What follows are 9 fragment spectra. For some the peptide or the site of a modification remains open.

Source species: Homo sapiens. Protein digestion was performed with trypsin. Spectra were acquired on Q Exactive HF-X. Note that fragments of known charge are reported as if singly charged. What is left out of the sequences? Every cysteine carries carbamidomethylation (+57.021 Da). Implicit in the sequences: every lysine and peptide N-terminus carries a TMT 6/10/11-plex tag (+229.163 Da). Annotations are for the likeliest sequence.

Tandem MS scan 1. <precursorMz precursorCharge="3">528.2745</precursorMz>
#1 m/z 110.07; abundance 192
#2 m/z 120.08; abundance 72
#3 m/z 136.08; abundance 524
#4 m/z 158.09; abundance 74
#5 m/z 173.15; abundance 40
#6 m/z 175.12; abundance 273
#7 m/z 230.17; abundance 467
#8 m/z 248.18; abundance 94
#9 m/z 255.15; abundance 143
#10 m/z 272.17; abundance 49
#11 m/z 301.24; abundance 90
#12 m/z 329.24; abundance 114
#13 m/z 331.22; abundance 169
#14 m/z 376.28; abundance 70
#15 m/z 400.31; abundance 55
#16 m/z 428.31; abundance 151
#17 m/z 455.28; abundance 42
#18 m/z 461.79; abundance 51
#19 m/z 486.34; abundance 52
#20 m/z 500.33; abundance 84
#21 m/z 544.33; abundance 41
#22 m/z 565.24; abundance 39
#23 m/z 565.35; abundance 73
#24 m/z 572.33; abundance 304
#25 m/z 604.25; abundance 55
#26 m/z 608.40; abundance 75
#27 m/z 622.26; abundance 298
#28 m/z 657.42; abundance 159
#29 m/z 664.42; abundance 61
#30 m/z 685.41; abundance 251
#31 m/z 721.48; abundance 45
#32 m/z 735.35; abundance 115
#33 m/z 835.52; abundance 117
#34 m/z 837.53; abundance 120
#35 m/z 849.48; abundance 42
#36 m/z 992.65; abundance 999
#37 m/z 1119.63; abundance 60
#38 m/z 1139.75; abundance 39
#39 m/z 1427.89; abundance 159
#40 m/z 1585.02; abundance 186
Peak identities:
| m/z | ion |
|---|---|
| 136.08 | immonium Y |
| 158.09 | y1-NH3+ |
| 175.12 | y1+ |
| 230.17 | tag ion |
| 331.22 | b1+ |
| 544.33 | a4+ |
| 565.24 | y4+ |
| 572.33 | b4+ |
| 604.25 | y5-H2O+ |
| 622.26 | y5+ |
| 657.42 | a5+ |
| 685.41 | b5+ |
| 735.35 | y6+ |
| 1119.63 | b9+ |
What it could be:
1) TPSGLYLGTCER | 0.99

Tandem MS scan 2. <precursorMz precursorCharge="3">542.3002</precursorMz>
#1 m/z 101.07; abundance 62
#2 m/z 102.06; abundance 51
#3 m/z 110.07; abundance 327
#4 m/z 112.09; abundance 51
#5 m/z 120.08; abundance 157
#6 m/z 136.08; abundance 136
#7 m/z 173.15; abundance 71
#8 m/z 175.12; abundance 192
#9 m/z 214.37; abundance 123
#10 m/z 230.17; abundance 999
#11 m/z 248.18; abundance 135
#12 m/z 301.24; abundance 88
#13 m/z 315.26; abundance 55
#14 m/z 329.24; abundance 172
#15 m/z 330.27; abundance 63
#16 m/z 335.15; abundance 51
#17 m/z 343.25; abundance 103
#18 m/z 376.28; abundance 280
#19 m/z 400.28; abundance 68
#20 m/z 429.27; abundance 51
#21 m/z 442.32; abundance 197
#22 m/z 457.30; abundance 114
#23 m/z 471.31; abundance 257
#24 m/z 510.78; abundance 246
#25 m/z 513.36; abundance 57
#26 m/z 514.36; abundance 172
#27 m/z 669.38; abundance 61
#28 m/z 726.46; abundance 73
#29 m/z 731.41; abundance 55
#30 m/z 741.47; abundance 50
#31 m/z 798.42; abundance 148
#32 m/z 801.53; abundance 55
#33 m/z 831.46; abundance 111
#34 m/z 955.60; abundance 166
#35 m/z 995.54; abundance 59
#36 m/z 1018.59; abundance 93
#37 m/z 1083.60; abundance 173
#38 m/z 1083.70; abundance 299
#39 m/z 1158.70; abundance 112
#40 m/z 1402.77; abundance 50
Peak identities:
| m/z | ion |
|---|---|
| 112.09 | immonium R-NH3 |
| 175.12 | y1+ |
| 230.17 | tag ion |
| 995.54 | b9+ |
What it could be:
1) GVGLGPGPMGLMGPR | 0.60

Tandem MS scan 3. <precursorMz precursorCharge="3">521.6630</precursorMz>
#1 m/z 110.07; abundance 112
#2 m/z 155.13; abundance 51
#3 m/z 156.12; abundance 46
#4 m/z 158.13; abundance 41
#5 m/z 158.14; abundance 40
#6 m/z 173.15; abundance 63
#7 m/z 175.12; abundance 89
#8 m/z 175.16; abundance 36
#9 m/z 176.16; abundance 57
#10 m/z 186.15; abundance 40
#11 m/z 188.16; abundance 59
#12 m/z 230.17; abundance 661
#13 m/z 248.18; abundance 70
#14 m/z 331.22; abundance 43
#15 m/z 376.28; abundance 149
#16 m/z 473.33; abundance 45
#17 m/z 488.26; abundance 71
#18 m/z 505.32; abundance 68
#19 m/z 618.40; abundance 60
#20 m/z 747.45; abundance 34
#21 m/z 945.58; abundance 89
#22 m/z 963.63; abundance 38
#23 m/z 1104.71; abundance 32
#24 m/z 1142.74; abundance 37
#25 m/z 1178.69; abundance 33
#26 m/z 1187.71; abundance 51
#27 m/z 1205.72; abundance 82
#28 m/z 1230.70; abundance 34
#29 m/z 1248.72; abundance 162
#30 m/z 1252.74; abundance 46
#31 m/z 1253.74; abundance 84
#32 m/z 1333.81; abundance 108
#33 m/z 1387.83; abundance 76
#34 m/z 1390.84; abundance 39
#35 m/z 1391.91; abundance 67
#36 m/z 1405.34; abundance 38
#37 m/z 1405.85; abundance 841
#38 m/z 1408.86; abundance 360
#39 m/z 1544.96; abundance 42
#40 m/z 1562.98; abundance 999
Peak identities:
| m/z | ion |
|---|---|
| 230.17 | tag ion |
| 331.22 | b1+ |
| 376.28 | y1+ |
| 505.32 | y2+ |
| 618.40 | y3+ |
| 747.45 | y4+ |
| 945.58 | b4+ |
| 1104.71 | y5+ |
| 1187.71 | b6+ |
| 1562.98 | prec+ |
What it could be:
1) TQKELEK | 0.80
2) TQKEIEK | 0.10
These differ only by I and L, which have the same mass.

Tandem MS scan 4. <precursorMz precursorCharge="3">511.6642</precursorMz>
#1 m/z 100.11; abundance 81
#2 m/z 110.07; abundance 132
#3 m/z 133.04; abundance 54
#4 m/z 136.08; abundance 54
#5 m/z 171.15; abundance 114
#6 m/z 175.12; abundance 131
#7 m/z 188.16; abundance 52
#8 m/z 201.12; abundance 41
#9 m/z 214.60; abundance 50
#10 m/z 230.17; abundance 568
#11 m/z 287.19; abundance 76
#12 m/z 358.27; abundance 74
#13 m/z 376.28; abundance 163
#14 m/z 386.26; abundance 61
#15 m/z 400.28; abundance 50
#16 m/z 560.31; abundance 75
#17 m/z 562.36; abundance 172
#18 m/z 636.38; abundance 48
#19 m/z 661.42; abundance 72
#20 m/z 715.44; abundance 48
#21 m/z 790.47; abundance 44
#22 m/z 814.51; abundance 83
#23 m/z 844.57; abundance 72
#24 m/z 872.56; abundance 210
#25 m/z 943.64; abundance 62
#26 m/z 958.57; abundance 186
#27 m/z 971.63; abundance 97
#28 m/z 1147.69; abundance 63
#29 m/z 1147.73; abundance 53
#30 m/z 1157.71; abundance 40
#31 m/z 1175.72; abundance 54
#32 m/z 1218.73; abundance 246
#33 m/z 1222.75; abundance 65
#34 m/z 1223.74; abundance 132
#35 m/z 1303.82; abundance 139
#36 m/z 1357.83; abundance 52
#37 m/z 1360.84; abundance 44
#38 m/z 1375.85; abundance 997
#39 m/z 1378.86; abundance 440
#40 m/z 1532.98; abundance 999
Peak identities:
| m/z | ion |
|---|---|
| 230.17 | tag ion |
| 287.19 | b1+ |
| 358.27 | a2+ |
| 376.28 | y1+ |
| 386.26 | b2+ |
| 562.36 | y2+ |
| 661.42 | y3+ |
| 790.47 | y4+ |
| 844.57 | a4+ |
| 872.56 | b4+ |
| 943.64 | a5+ |
| 971.63 | b5+ |
| 1147.73 | y5+ |
| 1157.71 | b6+ |
| 1532.98 | prec+ |
What it could be:
1) GVKEVWK | 0.99

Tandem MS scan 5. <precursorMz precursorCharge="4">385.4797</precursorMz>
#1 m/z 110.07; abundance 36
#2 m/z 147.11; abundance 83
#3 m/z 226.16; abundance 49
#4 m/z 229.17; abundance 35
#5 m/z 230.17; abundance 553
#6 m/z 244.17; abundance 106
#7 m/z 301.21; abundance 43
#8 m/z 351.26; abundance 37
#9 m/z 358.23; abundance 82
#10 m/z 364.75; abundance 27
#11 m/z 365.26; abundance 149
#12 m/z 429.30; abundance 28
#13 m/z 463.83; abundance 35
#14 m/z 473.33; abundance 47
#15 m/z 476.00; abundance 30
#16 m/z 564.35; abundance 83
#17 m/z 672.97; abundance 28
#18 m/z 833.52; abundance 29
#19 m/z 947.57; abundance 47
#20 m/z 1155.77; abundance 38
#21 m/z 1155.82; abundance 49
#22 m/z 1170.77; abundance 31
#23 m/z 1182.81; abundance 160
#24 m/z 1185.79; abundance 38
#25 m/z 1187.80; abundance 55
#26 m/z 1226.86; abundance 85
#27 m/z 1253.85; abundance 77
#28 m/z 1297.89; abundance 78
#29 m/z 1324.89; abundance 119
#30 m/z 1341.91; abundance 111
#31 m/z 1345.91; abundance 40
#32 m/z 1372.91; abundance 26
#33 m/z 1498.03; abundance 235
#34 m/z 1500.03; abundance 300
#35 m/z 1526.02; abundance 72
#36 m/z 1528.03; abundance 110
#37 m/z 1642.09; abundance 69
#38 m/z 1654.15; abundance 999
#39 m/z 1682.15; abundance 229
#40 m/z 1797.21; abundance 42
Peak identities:
| m/z | ion |
|---|---|
| 110.07 | immonium H |
| 230.17 | tag ion |
| 358.23 | b1+ |
| 473.33 | y2+ |
| 564.35 | a3+ |
| 833.52 | y5+ |
| 947.57 | y6+ |
What it could be:
1) QPHNGFRPK | 0.90

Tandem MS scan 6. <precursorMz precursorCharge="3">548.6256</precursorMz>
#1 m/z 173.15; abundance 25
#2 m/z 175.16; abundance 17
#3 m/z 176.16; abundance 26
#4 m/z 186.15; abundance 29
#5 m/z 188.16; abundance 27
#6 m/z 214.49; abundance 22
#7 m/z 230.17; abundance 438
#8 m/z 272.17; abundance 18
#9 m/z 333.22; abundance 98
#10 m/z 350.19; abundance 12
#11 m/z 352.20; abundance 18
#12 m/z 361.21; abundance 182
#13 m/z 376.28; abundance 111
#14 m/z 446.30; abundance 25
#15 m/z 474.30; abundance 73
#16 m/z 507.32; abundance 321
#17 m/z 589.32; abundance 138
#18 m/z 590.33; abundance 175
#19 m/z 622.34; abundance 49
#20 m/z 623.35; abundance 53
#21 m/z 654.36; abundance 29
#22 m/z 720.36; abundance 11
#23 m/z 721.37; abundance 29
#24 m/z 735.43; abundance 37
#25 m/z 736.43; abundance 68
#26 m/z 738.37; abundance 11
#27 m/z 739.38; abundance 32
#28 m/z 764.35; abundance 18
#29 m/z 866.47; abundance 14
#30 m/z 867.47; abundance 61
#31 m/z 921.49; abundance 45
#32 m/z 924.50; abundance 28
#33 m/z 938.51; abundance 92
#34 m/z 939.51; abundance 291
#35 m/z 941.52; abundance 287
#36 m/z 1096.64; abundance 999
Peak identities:
| m/z | ion |
|---|---|
| 230.17 | tag ion |
| 272.17 | y2+ |
| 654.36 | y6+ |
| 764.35 | b5+ |
What it could be:
1) SQM[Oxidation]DGLIPGVEPR | 0.90

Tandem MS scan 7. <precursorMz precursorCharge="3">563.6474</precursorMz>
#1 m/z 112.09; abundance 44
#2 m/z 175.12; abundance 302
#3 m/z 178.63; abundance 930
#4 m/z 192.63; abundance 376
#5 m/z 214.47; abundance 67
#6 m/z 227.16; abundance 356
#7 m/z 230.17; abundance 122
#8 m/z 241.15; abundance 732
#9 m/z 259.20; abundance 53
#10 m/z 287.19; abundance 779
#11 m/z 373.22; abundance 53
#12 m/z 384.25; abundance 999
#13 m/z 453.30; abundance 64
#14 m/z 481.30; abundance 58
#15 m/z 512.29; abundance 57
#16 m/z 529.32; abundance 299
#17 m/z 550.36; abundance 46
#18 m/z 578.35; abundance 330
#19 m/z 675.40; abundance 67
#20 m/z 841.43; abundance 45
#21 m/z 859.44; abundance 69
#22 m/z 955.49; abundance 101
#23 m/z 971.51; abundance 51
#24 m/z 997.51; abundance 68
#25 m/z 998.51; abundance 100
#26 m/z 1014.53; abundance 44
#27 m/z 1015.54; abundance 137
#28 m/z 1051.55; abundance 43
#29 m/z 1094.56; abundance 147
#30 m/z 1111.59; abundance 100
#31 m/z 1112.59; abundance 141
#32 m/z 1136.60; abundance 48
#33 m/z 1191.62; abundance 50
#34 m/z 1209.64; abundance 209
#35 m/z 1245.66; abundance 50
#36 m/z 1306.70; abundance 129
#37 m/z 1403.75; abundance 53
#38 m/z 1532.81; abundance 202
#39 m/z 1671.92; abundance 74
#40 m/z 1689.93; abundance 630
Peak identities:
| m/z | ion |
|---|---|
| 112.09 | immonium R-NH3 |
| 175.12 | y1+ |
| 230.17 | tag ion |
| 259.20 | a1+ |
| 287.19 | b1+ |
| 384.25 | b2+ |
| 453.30 | a3+ |
| 481.30 | b3+ |
| 512.29 | y4-NH3+ |
| 529.32 | y4+ |
| 550.36 | a4+ |
| 578.35 | b4+ |
| 675.40 | b5+ |
| 997.51 | y9-NH3+ |
| 1014.53 | y9+ |
| 1094.56 | y10-NH3+ |
| 1111.59 | y10+ |
| 1191.62 | y11-NH3+ |
What it could be:
1) GPPPPPTASEPTRR | 0.99

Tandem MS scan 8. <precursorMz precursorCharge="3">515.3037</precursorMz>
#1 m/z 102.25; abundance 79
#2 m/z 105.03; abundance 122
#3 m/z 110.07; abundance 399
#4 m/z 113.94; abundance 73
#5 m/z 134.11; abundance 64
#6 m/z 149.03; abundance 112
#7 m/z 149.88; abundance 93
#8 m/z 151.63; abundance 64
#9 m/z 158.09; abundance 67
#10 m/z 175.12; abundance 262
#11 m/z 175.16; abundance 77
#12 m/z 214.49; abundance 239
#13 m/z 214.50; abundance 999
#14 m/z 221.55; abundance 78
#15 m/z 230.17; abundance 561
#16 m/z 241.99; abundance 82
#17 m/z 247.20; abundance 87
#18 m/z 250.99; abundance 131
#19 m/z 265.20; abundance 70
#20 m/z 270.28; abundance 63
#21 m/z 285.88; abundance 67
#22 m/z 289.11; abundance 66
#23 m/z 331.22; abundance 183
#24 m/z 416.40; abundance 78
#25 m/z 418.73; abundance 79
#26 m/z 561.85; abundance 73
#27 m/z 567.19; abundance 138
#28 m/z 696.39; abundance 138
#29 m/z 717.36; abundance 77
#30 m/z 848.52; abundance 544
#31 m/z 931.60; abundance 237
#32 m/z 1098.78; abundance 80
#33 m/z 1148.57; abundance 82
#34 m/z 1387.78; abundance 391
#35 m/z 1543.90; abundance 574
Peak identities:
| m/z | ion |
|---|---|
| 110.07 | immonium H |
| 158.09 | y1-NH3+ |
| 175.12 | y1+ |
| 230.17 | tag ion |
| 331.22 | b1+ |
| 696.39 | b4+ |
| 848.52 | y5+ |
| 1543.90 | prec+ |
What it could be:
1) TIHDSTKQR | 0.90

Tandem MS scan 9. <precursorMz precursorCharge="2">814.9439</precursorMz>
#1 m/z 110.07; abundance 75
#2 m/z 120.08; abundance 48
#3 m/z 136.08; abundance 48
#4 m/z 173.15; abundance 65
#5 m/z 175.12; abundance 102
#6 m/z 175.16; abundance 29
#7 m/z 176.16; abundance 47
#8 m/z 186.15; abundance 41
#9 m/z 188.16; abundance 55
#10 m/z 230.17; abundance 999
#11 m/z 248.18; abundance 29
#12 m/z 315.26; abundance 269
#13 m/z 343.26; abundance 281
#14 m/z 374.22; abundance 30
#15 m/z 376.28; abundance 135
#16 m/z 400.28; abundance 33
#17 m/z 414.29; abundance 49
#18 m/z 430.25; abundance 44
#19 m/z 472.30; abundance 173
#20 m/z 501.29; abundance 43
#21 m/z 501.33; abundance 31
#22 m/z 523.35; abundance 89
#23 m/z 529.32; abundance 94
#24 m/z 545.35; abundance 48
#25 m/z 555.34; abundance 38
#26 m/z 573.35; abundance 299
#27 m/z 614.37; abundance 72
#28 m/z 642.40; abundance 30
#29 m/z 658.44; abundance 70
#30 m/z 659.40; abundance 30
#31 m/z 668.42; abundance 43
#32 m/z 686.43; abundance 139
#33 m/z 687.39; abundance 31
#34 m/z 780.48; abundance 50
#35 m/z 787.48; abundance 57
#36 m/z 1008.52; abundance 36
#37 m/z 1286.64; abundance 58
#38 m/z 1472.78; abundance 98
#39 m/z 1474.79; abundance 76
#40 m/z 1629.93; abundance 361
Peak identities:
| m/z | ion |
|---|---|
| 175.12 | y1+ |
| 230.17 | tag ion |
| 315.26 | a1+ |
| 343.26 | b1+ |
| 374.22 | y3+ |
| 414.29 | b2+ |
| 614.37 | b4+ |
| 780.48 | b6-H2O+ |
| 1286.64 | y12+ |
What it could be:
1) IAAEIAQAEEQAR | 0.90